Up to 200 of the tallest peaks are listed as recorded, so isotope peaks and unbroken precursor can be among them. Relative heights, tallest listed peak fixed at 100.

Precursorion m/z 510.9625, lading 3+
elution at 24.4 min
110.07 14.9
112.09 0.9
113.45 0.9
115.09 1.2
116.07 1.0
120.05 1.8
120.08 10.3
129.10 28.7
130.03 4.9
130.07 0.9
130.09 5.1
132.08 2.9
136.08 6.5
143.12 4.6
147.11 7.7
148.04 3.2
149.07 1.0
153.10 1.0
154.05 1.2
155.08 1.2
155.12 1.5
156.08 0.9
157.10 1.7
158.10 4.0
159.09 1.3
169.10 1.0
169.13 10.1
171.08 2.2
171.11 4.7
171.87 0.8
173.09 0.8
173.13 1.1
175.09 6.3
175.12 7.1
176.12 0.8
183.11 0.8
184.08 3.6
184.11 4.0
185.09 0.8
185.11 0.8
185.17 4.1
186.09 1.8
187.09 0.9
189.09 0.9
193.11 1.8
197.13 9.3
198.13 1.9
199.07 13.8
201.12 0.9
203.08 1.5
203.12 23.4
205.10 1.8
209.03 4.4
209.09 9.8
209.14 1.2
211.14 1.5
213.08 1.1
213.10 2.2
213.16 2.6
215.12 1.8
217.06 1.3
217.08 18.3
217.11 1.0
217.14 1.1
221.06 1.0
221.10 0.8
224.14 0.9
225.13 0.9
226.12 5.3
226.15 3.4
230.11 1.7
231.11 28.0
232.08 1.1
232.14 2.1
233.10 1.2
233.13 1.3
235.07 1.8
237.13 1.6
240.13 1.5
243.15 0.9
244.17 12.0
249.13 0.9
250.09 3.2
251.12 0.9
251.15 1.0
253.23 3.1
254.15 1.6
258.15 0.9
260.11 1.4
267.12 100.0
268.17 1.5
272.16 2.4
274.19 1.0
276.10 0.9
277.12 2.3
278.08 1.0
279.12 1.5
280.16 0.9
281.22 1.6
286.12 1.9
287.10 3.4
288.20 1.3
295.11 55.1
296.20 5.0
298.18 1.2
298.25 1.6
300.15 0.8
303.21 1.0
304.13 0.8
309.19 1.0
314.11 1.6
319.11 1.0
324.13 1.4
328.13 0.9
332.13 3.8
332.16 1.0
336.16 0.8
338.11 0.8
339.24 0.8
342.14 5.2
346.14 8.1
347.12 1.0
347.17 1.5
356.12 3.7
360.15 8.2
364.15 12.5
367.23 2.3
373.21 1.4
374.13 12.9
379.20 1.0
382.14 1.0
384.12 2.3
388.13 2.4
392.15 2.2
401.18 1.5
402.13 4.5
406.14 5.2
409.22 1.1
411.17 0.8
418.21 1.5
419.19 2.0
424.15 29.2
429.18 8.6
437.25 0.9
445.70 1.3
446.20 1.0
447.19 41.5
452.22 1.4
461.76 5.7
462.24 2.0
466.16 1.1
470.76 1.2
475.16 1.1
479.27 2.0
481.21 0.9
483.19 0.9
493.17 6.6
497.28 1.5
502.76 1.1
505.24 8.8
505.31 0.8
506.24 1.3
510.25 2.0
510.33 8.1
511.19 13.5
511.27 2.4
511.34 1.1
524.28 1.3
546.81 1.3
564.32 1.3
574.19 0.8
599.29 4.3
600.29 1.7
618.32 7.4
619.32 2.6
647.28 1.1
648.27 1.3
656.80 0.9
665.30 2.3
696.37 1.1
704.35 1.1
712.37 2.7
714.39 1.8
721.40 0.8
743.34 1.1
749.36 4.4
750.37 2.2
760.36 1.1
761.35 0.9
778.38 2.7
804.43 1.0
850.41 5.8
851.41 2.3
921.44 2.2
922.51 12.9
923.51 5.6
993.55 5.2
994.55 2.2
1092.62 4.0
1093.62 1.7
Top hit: NKPVVAPLLHTEGR
Assignment confidence: good, 90%
PTMs: none | Chemical formula: C68H115N21O19 | Calculated monoisotopic mass: 1529.8678 Da | Intensity explained: 10% | Protein: procollagen-lysine 5-dioxygenase (M514_21081, A0A085NB86) | Neutral mass: 1529.866 Da | Stretches of unproven order: N1-K2, P3-V4, P7-L8, H10-E12
Assigned peaks: 175.12 y1+, 232.14 y2+, 599.29 y5+, 300.15 y5++, 712.37 y6+, 922.51 y8+, 461.76 y8++, 993.55 y9+, 497.28 y9++, 1092.62 y10+, 546.81 y10++, 243.15 b2+, 225.13 b2-H2O+, 226.12 b2-NH3+, 110.07 imm. H, 112.09 imm. R-NH3, 176.12 y1+ 13C, 600.29 y5+ 13C, 923.51 y8+ 13C, 994.55 y9+ 13C, 1093.62 y10+ 13C
Looks chimeric with: VATMLSAGDR (2+, m/z 510.76): 171.11 b2+, 272.16 b3+, 347.17 y3+, 418.21 y4+, 505.24 y5+, 618.32 y6+, 749.36 y7+, 850.41 y8+, 921.44 y9+

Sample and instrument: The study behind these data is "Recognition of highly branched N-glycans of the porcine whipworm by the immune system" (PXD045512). Sample origin: Trichuris suis. Proteins were digested with trypsin. Run on Q Exactive.